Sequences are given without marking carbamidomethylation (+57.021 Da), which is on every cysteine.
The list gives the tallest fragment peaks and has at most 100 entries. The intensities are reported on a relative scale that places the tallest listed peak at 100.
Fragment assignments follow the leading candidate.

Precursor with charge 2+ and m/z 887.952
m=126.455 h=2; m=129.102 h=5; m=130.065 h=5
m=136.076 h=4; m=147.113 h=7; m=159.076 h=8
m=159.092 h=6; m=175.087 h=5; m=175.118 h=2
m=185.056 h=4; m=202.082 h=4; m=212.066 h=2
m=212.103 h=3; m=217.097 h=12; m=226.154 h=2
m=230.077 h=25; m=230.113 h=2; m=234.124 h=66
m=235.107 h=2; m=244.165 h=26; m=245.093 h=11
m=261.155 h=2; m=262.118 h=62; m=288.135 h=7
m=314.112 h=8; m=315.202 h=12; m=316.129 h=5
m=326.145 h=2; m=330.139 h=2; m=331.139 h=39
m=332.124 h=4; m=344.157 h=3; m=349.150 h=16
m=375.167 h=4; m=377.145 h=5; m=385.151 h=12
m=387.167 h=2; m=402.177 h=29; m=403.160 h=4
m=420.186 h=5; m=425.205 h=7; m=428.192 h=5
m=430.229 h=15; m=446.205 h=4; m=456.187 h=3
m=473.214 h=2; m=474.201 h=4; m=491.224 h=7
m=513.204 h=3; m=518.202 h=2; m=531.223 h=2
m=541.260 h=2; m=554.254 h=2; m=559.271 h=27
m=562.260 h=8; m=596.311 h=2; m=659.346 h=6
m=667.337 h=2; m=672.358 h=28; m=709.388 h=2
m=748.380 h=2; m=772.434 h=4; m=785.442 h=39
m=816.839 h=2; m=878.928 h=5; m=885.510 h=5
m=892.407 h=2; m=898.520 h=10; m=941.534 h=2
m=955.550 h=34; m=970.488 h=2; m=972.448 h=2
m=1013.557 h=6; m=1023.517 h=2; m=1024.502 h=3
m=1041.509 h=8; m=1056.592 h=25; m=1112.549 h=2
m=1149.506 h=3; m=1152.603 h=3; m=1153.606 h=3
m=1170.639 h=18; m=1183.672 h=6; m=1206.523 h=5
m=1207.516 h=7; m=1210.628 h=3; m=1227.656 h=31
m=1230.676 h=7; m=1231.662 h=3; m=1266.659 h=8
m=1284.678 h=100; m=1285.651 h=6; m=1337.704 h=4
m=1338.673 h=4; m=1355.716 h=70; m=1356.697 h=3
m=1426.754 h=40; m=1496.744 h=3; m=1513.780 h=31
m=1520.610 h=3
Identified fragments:
- 1284.678: y13
- 1355.716: y14
- 234.124: a2
- 262.118: b2
- 1426.754: y15
- 785.442: y7
- 331.139: b3-H2O
- 955.550: y9
- 1513.780: y16
- 1227.656: y12
- 402.177: b4-H2O
- 672.358: y6
- 559.271: y5
- 244.165: y2
- 1056.592: y10
- 1170.639: y11
- 349.150: b3
- 430.229: y4
- 315.202: y3
- 217.097: int FS-H2O
- 245.093: b2-NH3
- 898.520: y8
- 159.076: int SA
- 1266.659: y13-H2O
- 491.224: b5
- 147.113: y1
- 420.186: b4
- 129.102: y1-H2O
- 403.160: b4-NH3
- 332.124: b3-NH3
- 474.201: b5-NH3
- 1337.704: y14-H2O
- 1153.606: y11-NH3
- 1210.628: y12-NH3
- 1496.744: y16-NH3
- 212.103: int SAA-H2O
- 230.113: int SAA
- 972.448: b11-H2O
- 473.214: b5-H2O
- 541.260: y5-H2O
- 235.107: int FS
- 330.139: int GGNT
- 226.154: y2-H2O
- 531.223: b6-NH3
Assignment: NFSAAGGNTGILLEDAPK
Estimated probability: 99%
Mods: none | Formula: C77H123N21O27 | Matched intensity: 77% | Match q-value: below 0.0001 | Specificity: one end was not made by the enzyme | Stretches of unproven order: N1-F2

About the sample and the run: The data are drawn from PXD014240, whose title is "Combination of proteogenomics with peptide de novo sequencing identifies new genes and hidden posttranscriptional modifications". The sample was taken from Sordaria macrospora. Proteins were cut into peptides with trypsin.